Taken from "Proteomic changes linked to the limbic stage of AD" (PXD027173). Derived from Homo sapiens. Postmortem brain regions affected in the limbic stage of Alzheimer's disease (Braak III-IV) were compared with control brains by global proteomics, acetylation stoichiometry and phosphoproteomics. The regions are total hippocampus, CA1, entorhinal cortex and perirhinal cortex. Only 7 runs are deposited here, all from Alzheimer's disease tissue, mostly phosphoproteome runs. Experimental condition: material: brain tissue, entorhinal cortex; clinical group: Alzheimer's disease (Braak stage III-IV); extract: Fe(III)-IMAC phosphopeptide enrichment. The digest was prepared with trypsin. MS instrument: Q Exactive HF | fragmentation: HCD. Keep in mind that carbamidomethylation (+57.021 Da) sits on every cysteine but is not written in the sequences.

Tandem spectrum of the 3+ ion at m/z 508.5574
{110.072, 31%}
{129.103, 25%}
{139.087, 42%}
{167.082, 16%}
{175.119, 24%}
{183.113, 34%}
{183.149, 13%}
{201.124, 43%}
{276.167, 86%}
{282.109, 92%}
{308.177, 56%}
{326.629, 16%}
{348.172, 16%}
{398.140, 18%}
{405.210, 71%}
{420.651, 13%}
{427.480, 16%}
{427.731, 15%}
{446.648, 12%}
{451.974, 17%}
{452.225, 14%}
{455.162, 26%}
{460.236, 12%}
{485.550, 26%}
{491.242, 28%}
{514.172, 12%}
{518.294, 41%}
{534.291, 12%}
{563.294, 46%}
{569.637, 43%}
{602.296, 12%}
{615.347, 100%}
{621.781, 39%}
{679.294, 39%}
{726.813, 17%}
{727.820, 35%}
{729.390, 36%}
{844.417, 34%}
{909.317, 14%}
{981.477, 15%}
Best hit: S[-18.0106]PDCTHDNPLETR (probable, 90%)
Molecular formula: C61H94N20O24S | Calculated mass: 1522.6471 Da | Intensity explained: 71% | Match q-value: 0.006 | Protein's organism: Homo sapiens | Order taken from the database: C4-T5
Matched peaks:
{110.072, 31%} = immonium H
{129.103, 25%} = unknown
{139.087, 42%} = a2
{167.082, 16%} = b2
{175.119, 24%} = y1
{183.113, 34%} = unknown
{183.149, 13%} = unknown
{201.124, 43%} = unknown
{276.167, 86%} = y2
{282.109, 92%} = b3
{308.177, 56%} = y5^2+
{326.629, 16%} = unknown
{348.172, 16%} = unknown
{398.140, 18%} = b7^2+
{405.210, 71%} = y3
{420.651, 13%} = unknown
{427.480, 16%} = unknown
{427.731, 15%} = unknown
{446.648, 12%} = b8-NH3^2+
{451.974, 17%} = unknown
{452.225, 14%} = unknown
{455.162, 26%} = b8^2+
{460.236, 12%} = unknown
{485.550, 26%} = y12^3+
{491.242, 28%} = y8^2+
{514.172, 12%} = DCTH internal
{518.294, 41%} = y4
{534.291, 12%} = unknown
{563.294, 46%} = unknown
{569.637, 43%} = unknown
{602.296, 12%} = unknown
{615.347, 100%} = y5
{621.781, 39%} = y10^2+
{679.294, 39%} = y11^2+
{726.813, 17%} = unknown
{727.820, 35%} = y12^2+
{729.390, 36%} = y6
{844.417, 34%} = y7
{909.317, 14%} = b8
{981.477, 15%} = y8